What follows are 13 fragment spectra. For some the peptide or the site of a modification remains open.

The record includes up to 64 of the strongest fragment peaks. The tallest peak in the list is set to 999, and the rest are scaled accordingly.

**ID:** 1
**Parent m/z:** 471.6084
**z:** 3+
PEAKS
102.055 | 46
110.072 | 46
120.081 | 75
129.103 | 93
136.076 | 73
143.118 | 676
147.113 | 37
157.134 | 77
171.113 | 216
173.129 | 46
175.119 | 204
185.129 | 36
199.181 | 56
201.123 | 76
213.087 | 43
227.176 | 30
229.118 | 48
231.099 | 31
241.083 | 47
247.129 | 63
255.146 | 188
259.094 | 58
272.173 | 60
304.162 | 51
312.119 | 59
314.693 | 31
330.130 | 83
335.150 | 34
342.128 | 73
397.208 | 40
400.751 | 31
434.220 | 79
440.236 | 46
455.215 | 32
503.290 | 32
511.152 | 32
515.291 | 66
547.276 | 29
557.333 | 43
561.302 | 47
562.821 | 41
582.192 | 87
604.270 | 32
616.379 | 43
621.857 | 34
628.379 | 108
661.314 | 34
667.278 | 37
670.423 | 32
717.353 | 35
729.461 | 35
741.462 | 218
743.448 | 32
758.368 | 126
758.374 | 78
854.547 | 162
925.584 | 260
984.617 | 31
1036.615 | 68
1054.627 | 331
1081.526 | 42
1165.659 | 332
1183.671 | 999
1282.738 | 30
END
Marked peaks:
102.055: immonium E
129.103: y1-H2O
147.113: y1
400.751: y8++
729.461: y7
984.617: y10
Assignment: DELAALAGKLNGLK (weak)

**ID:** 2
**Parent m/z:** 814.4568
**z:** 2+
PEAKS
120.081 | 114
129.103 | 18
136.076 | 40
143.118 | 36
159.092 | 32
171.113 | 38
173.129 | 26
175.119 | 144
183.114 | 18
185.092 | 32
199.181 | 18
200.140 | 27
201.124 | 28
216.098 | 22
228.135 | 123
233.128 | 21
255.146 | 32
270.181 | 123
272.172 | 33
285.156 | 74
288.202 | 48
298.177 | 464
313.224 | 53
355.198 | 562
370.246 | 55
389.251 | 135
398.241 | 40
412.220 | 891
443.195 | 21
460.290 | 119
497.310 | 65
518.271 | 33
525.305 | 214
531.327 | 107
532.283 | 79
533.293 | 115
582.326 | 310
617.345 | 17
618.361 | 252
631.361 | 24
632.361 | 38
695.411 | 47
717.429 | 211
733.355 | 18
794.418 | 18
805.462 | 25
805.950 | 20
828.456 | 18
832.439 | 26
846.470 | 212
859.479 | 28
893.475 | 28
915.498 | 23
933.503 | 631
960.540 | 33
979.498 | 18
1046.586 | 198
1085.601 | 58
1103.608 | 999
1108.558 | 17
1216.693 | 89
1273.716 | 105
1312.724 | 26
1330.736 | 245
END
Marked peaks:
143.118: internal IG-CO
171.113: internal IG
173.129: internal LS-CO
175.119: y1
183.114: internal LS-H2O
185.092: b2
201.124: internal LS
228.135: internal IGG
270.181: a3
285.156: internal GGIG
288.202: y2
298.177: b3
355.198: b4
389.251: y3
412.220: b5
460.290: y4
497.310: a6
525.305: b6
531.327: y5
582.326: b7
618.361: y6
695.411: b8
717.429: y7
805.950: p-NH3++
828.456: y8-H2O
846.470: y8
893.475: b10-H2O
915.498: y9-H2O
933.503: y9
1046.586: y10
1085.601: y11-H2O
1103.608: y11
1216.693: y12
1273.716: y13
1312.724: y14-H2O
1330.736: y14
Assignment: (fo)-GVIGGIGLSEVSAATIR (strong)
Theoretical neutral mass: 1626.8941 Da
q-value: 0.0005
Residues the ladder does not order: G1-V2

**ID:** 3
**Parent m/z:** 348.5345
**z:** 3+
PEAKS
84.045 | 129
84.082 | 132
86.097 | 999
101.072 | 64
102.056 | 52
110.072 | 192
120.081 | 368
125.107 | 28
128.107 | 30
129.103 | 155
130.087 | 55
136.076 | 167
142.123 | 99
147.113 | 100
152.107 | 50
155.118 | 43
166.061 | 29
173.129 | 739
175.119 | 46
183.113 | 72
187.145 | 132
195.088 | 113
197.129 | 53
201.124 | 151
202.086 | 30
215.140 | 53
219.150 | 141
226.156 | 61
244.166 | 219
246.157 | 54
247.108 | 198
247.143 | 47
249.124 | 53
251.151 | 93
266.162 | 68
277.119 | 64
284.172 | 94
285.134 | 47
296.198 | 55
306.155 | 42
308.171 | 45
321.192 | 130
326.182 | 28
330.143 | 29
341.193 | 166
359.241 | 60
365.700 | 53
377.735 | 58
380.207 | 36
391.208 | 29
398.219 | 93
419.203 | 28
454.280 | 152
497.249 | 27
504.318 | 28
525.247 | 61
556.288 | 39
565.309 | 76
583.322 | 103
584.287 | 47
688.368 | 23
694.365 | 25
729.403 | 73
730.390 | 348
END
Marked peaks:
84.082: immonium K-NH3
86.097: immonium L/I
110.072: immonium H
120.081: immonium F
129.103: y1-H2O
130.087: y1-NH3
147.113: y1
173.129: internal TV-CO
183.113: internal TV-H2O
187.145: a2
195.088: internal GH
197.129: b2-H2O
201.124: internal TV
215.140: b2
219.150: internal VF-CO
247.143: internal VF
249.124: internal FQ(deam)-CO
266.162: y2-H2O
277.119: internal FQ(deam)
284.172: y2
296.198: b3-H2O
308.171: internal LGH
341.193: y3
365.700: y6++
454.280: y4
583.322: y5
730.390: y6
Assignment: LTVFQ(deam)LGHK (very strong)
Theoretical neutral mass: 1042.5811 Da
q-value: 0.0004
From protein: Uncharacterized protein (SMACR_01282, A0A8S8ZXI4)
Protein positions: 639-647
Residues the ladder does not order: L1-T2

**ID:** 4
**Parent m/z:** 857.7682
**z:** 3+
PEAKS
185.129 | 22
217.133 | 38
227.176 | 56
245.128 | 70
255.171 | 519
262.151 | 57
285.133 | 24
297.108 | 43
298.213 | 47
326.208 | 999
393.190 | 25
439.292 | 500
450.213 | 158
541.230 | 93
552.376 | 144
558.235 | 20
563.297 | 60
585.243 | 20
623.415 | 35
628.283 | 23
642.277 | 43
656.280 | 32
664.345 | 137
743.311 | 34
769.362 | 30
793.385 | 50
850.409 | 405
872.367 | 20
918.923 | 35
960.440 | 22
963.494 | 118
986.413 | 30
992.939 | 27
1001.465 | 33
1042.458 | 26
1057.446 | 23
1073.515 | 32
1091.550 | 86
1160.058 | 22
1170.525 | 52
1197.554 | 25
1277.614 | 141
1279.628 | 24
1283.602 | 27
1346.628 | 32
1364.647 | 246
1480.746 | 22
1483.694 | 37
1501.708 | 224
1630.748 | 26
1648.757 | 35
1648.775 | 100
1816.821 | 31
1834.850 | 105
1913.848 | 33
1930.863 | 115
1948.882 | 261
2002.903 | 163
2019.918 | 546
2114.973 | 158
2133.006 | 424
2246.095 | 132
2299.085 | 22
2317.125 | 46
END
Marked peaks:
185.129: internal IA
227.176: a2
255.171: b2
262.151: y2
285.133: internal FH
298.213: a3
326.208: b3
393.190: y3
439.292: b4
450.213: y4
552.376: b5
563.297: y5
623.415: b6
664.345: y6
793.385: y7
850.409: y8
963.494: y9
1001.465: y19-H2O++
1091.550: y10
1277.614: y12
1346.628: y13-H2O
1364.647: y13
1480.746: b14
1483.694: y14-H2O
1501.708: y14
1648.775: y15
1816.821: y17-H2O
1834.850: y17
1930.863: y18-H2O
1948.882: y18
2002.903: y19-NH3
2019.918: y19
2133.006: y20
2246.095: y21
2317.125: y22
Assignment: (fo)-LIALLANGEFHSGEQLGETLGMSR (strong)
Theoretical neutral mass: 2570.2799 Da
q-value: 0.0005
From protein: Bifunctional ligase/repressor BirA (birA, P06709)
Protein positions: 10-33
Residues the ladder does not order: L1-I2, G8-E9, G13-E14, S23-R24

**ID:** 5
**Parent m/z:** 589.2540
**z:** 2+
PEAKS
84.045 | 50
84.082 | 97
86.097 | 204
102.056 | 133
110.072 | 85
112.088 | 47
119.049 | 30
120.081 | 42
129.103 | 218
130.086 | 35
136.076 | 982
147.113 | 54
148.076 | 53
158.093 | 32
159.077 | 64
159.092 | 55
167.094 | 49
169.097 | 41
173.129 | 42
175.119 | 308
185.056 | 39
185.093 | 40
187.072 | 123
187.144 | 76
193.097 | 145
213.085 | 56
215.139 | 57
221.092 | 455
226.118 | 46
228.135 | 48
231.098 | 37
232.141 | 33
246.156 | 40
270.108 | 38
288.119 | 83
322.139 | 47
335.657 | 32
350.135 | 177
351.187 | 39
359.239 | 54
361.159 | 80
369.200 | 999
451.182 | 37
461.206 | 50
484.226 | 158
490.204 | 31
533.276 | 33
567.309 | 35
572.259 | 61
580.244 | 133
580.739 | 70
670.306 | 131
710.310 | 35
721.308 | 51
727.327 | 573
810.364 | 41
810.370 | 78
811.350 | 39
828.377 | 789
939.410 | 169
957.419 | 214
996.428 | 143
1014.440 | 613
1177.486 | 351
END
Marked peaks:
84.045: immonium E-H2O
102.056: immonium E
110.072: immonium H
112.088: immonium R-NH3
136.076: immonium Y
158.093: y1-NH3
159.077: internal TG
159.092: immonium W
175.119: y1
187.072: internal GE
193.097: a2
213.085: internal ET-H2O
221.092: b2
231.098: internal ET
270.108: internal GET-H2O
288.119: internal GET
322.139: a3
335.657: y4++
350.135: b3
351.187: y2-H2O
369.200: y2
451.182: b4
484.226: y3
580.244: p-H2O++
580.739: p-NH3++
670.306: y4
727.327: y5
810.364: y6-H2O
811.350: y6-NH3
828.377: y6
939.410: y7-H2O
957.419: y7
996.428: y8-H2O
1014.440: y8
Assignment: YGETGWDH(cam)R (moderate)

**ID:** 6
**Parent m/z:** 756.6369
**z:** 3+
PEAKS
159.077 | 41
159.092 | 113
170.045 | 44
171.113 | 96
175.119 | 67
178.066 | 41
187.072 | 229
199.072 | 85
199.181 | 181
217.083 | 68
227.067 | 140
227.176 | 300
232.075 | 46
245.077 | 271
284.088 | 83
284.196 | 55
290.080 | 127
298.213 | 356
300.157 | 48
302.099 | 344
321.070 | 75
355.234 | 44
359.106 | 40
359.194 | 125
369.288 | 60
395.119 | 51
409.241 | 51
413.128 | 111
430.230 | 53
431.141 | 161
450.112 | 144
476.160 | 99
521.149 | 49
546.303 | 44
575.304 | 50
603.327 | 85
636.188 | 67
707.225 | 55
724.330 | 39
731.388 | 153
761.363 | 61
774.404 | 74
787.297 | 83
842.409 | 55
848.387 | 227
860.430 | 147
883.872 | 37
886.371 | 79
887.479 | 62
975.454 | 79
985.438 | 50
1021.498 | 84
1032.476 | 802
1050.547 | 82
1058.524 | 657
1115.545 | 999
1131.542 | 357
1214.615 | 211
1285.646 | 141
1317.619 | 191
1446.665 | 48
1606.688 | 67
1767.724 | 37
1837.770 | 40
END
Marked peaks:
159.092: immonium W
217.083: a2
227.067: b2-H2O
245.077: b2
284.088: b3-H2O
302.099: b3
409.241: y3
413.128: b4-H2O
431.141: b4
450.112: internal C(cam)C(cam)E
476.160: internal C(cam)EW
521.149: internal EAC(cam)C(cam)
546.303: y4
603.327: y5
636.188: internal C(cam)C(cam)EW
731.388: y7
842.409: y8-H2O
860.430: y8
883.872: y15++
975.454: y9
1032.476: y10
1131.542: y11
1317.619: y12
1446.665: y13
1606.688: y14
1837.770: y16
Assignment: (fo)-SEGEAC(cam)C(cam)EWVGDEGAGHYVK (moderate) / S(fo)EGEAC(cam)C(cam)EWVGDEGAGHYVK (very weak)
Positional isomers that this scan does not fully resolve.
From protein: 6-phosphogluconate dehydrogenase, decarboxylating (SMACR_02832, A0A8S9A005)
Protein positions: 166-185

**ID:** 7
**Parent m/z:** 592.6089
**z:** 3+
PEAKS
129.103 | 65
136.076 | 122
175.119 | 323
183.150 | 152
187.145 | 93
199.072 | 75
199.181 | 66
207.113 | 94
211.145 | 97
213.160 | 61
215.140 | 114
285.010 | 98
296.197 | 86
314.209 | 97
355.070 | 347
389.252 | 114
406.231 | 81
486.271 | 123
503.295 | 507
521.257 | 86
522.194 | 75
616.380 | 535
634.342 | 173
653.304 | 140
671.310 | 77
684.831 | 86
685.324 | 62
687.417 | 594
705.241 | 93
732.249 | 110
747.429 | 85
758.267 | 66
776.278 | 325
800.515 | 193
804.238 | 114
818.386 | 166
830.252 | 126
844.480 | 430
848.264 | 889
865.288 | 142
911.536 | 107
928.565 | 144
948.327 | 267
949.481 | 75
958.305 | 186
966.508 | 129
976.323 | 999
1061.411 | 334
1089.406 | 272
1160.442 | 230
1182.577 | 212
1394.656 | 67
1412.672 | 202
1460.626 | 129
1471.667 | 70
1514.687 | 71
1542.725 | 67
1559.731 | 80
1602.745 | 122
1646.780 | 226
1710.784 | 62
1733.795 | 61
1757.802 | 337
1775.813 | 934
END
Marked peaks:
175.119: y1
187.145: internal TI-CO
215.140: internal TI
389.252: y3
486.271: y4-NH3
503.295: y4
616.380: y5
687.417: y6
800.515: y7
830.252: b7-H2O
848.264: b7
911.536: y8-NH3
928.565: y8
958.305: b8-H2O
976.323: b8
1089.406: b9
1160.442: b10
Assignment: S(ph)SFTETDQLAINTIR (very weak) / SS(ph)FTETDQLAINTIR (very weak) / SSFT(ph)ETDQLAINTIR (very weak) / SSFTET(ph)DQLAINTIR (very weak)
Positional isomers that this scan does not fully resolve.
From protein: Transketolase (SMACR_04018, A0A8S8ZPE7)
Protein positions: 2-16

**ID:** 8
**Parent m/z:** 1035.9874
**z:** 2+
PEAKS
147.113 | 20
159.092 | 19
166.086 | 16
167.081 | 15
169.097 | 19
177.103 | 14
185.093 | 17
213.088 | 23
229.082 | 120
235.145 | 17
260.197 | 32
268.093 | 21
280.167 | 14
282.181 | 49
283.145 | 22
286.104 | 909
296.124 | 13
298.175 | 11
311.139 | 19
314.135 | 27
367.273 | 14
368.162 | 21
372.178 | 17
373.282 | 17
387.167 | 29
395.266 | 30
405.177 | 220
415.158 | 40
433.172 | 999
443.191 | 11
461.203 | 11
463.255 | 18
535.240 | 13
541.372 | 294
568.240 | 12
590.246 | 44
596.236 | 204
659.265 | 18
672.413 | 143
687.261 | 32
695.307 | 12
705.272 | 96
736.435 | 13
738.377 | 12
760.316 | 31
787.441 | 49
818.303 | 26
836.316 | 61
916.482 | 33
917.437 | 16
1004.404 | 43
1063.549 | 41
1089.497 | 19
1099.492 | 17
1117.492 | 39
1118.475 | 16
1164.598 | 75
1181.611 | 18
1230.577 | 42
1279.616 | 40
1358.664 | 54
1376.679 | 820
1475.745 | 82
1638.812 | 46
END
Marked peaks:
147.113: y1
169.097: internal PA
185.093: internal PD-CO
213.088: internal PD
229.082: b2
260.197: y2
268.093: b3-H2O
282.181: internal PAL
283.145: internal FY-CO
286.104: b3
296.124: internal PDT-H2O
311.139: internal FY
314.135: internal PDT
368.162: internal GFY
373.282: y3
395.266: internal PALL
405.177: a4
415.158: b4-H2O
433.172: b4
461.203: internal PDTF
541.372: y5
568.240: a5
590.246: internal PDTFE
596.236: b5
672.413: y6
695.307: b6
705.272: internal PDTFED
738.377: y13++
787.441: y7
916.482: y8
1063.549: y9
1164.598: y10
1279.616: y11
1358.664: y12-H2O
1376.679: y12
1475.745: y13
1638.812: y14
Assignment: (fo)-EAGFYVPDTFEDMPALLK (strong)
Theoretical neutral mass: 2069.9656 Da
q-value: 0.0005
From protein: ATP citrate synthase (acl1, A0A8S8ZNB4)
Protein positions: 341-358
Residues the ladder does not order: E1-A2, P14-A15

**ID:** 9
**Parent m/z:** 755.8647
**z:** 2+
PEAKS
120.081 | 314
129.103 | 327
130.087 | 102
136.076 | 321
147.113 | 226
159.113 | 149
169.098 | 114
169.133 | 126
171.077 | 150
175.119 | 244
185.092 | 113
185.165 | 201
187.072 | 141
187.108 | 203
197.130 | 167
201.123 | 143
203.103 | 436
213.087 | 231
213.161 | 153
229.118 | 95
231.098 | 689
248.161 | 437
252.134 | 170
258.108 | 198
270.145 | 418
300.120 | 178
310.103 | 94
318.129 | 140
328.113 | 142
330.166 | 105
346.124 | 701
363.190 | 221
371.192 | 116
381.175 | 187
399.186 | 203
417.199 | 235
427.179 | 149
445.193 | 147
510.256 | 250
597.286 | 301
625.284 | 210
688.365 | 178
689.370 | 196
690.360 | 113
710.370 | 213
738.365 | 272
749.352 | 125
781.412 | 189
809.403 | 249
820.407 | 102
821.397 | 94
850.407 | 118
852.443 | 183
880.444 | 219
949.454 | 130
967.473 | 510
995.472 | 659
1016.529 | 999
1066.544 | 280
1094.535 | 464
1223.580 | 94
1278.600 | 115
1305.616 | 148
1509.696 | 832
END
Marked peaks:
120.081: immonium F
129.103: y1-H2O
130.087: y1-NH3
147.113: y1
159.113: a2
169.098: b2-H2O
187.108: b2
248.161: y2
258.108: internal DAA
270.145: b3-H2O
300.120: internal STE-H2O
318.129: internal STE
330.166: internal TEV
363.190: y3
371.192: internal DAAL
399.186: b4-H2O
417.199: b4
445.193: internal TEVD
510.256: y4
625.284: y5
738.365: y6
809.403: y7
880.444: y8
995.472: y9
1094.535: y10
1223.580: y11
Assignment: VSTEVDAALS(fo)FDTK (strong)
Theoretical neutral mass: 1509.7199 Da
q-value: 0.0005
From protein: Transaldolase (SMACR_05032, A0A8S9A325)
Protein positions: 94-107
Residues the ladder does not order: V1-S2

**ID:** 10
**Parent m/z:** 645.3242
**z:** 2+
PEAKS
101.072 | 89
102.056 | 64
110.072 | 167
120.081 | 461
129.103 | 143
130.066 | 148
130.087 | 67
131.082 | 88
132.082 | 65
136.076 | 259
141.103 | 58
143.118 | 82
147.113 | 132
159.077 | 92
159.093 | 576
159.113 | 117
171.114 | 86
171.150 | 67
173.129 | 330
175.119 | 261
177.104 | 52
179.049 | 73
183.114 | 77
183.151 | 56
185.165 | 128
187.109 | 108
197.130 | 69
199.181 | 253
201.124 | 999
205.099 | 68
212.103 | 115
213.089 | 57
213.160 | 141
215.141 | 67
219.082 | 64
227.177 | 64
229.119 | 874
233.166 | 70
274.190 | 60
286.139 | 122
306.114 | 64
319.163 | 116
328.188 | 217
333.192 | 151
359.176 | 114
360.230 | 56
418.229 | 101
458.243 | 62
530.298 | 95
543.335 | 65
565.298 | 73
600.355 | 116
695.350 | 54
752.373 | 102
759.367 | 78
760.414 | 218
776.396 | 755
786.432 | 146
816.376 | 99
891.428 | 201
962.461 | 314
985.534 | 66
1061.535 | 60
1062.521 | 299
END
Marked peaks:
120.081: immonium F
129.103: y1-H2O
130.087: y1-NH3
143.118: internal VA-CO
147.113: y1
171.114: internal VA
185.165: internal LV-CO
201.124: a2
212.103: internal PN
213.089: internal DP
213.160: internal LV
229.119: b2
286.139: internal VAD
319.163: y3
328.188: b3
418.229: y4
458.243: internal PNFV
565.298: y5
759.367: y7-NH3
776.396: y7
891.428: y8
962.461: y9
1061.535: y10
Assignment: DLVADPNFVGS(fo)K (strong)
Theoretical neutral mass: 1288.6299 Da
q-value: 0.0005
From protein: Phosphoglucomutase (SMACR_04221, A0A8S8ZTC5)
Protein positions: 444-455
Residues the ladder does not order: D1-L2, P6-N7, G10-S11

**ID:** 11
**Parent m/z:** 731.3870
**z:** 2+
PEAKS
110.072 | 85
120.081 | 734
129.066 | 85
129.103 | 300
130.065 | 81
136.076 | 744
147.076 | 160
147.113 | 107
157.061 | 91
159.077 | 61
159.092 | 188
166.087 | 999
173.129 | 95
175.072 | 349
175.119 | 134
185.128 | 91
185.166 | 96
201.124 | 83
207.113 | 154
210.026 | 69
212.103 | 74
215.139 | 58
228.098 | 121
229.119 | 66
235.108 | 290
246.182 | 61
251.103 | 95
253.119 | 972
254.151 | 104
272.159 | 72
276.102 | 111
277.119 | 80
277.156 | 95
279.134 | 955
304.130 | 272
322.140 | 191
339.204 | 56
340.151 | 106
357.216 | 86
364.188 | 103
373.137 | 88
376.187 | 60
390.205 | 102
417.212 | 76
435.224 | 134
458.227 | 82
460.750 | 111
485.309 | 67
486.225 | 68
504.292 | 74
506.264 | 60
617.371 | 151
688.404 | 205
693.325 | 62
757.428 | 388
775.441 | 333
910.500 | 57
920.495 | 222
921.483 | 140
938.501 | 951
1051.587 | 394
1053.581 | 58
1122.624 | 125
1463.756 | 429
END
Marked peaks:
120.081: immonium F
136.076: immonium Y
147.076: internal SS-CO
157.061: internal SS-H2O
159.077: internal AS
166.087: y1
175.072: internal SS
185.128: internal LA
201.124: internal VE-CO
229.119: internal VE
235.108: y2-H2O
251.103: internal SY
253.119: y2
254.151: internal LAS-H2O
272.159: internal LAS
277.119: internal EF
277.156: internal YL
322.140: y3-H2O
339.204: b3-H2O
340.151: y3
357.216: b3
364.188: internal SYL
376.187: internal VEF
390.205: internal EFL
435.224: internal LASY
460.750: b8-H2O++
506.264: y5-H2O
617.371: b5
688.404: b6
757.428: b7-H2O
775.441: b7
920.495: b8-H2O
921.483: b8-NH3
938.501: b8
1051.587: b9
1122.624: b10
Assignment: KVEFLASYLASSF (very strong)
Theoretical neutral mass: 1460.7551 Da
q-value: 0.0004
From protein: 60S ribosomal protein L6 (SMACR_04364, A0A8S9A6G8)
Protein positions: 177-189
Termini: one end was not made by the enzyme
Residues the ladder does not order: K1-E3, F4-L5

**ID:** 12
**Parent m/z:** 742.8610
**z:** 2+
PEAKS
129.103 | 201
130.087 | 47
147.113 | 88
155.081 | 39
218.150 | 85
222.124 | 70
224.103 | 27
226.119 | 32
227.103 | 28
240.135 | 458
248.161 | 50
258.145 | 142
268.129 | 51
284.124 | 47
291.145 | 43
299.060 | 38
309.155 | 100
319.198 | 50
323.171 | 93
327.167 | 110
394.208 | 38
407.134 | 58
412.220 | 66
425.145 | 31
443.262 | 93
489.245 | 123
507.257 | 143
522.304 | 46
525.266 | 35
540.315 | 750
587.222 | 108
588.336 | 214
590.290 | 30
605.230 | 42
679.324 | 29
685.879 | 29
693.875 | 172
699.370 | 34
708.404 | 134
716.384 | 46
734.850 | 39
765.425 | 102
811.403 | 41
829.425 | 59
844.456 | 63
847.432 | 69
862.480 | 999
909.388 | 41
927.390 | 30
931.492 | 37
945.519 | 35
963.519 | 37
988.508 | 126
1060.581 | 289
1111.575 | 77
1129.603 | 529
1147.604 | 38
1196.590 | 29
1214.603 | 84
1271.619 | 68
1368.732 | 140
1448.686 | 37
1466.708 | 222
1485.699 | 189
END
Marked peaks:
129.103: y1-H2O
130.087: y1-NH3
147.113: y1
155.081: internal PG
218.150: y2
226.119: internal PQ
240.135: b2-H2O
258.145: b2
323.171: internal PPQ
327.167: b3-H3PO4
394.208: internal APPQ
407.134: b3-H2O
425.145: b3
443.262: y4
525.266: b5-H3PO4
540.315: y5
605.230: b5-H2O
693.875: p-H3PO4++
708.404: y7
765.425: y8
847.432: b9-H3PO4
862.480: y9
927.390: b9-H2O
945.519: y10-H2O
963.519: y10
1060.581: y11
1129.603: y12-H3PO4
Assignment: EKS(ph)PTPGPAPPQAK (very strong)
Theoretical neutral mass: 1483.7072 Da
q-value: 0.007
From protein: Methyltransferase (SMACR_01942, A0A8S8ZGM6)
Protein positions: 34-47
Residues the ladder does not order: E1-K2, P8-A9, P11-Q12

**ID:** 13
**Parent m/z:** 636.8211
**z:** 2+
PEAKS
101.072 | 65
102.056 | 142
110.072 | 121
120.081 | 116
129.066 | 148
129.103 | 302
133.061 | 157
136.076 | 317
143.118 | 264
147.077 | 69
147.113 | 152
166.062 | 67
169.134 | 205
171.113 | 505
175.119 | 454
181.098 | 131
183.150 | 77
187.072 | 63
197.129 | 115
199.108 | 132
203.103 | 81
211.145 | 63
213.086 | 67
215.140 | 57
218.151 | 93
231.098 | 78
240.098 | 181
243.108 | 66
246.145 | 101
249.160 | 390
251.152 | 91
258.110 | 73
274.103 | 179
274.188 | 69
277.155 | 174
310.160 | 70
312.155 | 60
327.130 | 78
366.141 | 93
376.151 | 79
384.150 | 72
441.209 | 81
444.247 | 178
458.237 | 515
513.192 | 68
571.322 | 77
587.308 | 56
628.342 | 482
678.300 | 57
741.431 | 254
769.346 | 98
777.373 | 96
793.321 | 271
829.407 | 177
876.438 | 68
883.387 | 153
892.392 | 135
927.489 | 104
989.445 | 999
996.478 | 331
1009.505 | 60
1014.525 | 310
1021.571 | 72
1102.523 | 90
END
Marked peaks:
102.056: immonium E
129.103: y1-H2O
143.118: a2
147.113: y1
171.113: b2
218.151: y2
312.155: internal PVD
678.300: y6
793.321: y7
892.392: y8
989.445: y9
1102.523: y10
Assignment: AVLPVDES(fo)SEAK (weak) / AVLPVDESS(fo)EAK (weak)
Positional isomers that this scan does not fully resolve.
From protein: Uncharacterized protein (SMACR_03978, A0A8S9A0S3)
Protein positions: 882-893
Probably mixed in: EQSGELGLPADR, 2+, precursor 636.31. Ions: y1 175.119, b2 258.110, y4 458.237, y5 571.322, y6 628.342, y7 741.431, y9 927.489, y10 1014.525

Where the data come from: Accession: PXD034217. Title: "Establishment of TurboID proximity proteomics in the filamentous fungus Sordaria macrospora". Sample: Sordaria macrospora. Digestion was done with trypsin. The spectra were recorded on Q Exactive HF. Peaks come from MaxQuant's processed lists, in which most multiply charged fragments are given as 1+.